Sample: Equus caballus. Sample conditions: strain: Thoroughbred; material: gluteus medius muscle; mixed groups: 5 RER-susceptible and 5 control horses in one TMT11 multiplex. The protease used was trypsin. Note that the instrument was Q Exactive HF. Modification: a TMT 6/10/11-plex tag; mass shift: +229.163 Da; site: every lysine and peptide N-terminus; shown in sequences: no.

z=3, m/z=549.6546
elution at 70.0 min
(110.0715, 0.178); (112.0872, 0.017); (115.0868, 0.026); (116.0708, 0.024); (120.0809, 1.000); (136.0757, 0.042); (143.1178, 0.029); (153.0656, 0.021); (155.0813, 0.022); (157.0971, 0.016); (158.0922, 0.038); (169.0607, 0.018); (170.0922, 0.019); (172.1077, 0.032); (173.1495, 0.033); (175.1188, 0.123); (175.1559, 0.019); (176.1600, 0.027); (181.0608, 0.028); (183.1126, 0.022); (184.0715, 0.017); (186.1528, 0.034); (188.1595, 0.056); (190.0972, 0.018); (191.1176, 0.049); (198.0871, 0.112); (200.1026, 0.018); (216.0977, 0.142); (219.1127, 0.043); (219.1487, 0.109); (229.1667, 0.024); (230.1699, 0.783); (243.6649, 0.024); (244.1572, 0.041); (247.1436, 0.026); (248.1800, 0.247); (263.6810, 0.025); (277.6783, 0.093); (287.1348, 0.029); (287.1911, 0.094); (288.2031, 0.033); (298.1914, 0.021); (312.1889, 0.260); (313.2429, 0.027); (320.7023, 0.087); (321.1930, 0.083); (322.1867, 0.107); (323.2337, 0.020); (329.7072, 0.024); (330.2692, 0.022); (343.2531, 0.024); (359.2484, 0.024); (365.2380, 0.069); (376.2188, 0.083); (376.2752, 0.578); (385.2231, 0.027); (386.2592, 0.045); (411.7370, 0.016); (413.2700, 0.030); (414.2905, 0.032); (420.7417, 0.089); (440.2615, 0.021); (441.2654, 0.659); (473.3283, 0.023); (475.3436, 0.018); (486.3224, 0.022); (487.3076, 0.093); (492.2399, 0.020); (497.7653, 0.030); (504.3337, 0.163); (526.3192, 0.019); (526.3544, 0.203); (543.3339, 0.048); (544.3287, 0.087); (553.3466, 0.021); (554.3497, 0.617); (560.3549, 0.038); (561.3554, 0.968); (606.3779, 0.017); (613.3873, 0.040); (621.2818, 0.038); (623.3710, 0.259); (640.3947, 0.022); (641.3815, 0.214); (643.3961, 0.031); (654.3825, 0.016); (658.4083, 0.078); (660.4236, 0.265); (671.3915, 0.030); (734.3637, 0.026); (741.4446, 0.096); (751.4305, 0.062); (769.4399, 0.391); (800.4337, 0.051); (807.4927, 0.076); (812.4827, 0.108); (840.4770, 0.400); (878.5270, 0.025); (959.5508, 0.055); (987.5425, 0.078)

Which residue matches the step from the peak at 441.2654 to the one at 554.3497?
gap=113.0843; residue=leucine or isoleucine (L/I); residue mass=113.0841

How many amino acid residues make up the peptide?
12 residues long.

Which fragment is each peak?
* 376.2752 = y1+ +K
* 504.3337 = y2+ +Q
* 561.3554 = y3+ +G
* 660.4236 = y4+ +V
* 807.4927 = y5+ +F
* 878.5270 = y6+ +A
* 287.1911 = b1+ +G
* 441.2654 = b3+ +PG
* 554.3497 = b4+ +L
* 641.3815 = b5+ +S
* 769.4399 = b6+ +Q
* 840.4770 = b7+ +A
* 987.5425 = b8+ +F
* 359.2484 = y1-NH3+
* 486.3224 = y2-H2O+
* 487.3076 = y2-NH3+
* 244.1572 = y2-NH3++
* 544.3287 = y3-NH3+
* 643.3961 = y4-NH3+
* 623.3710 = b5-H2O+
* 751.4305 = b6-H2O+
* 413.2700 = a3+
* 526.3544 = a4+
* 613.3873 = a5+
* 741.4446 = a6+
* 812.4827 = a7+
* 959.5508 = a8+
* 155.0813 = int. PG
* 157.0971 = int. VG
* 172.1077 = int. QA-CO
* 191.1176 = int. AF-CO
* 198.0871 = int. SQ-H2O
* 200.1026 = int. QA
* 216.0977 = int. SQ
* 219.1127 = int. AF
* 219.1487 = int. FV-CO
* 247.1436 = int. FV
* 287.1348 = int. SQA
* 120.0809 = F immonium
* 230.1699 = whole tag

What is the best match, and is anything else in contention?
GPGLSQAFVGQK
Estimated confidence: 0.99
Likely also present: LAEQELIETSER [z=3] - y1+ 175.1188, b2+ 414.2905, y4+ 492.2399, b3+ 543.3339, y5+ 621.2818, b4+ 671.3915, y6+ 734.3637, b5+ 800.4337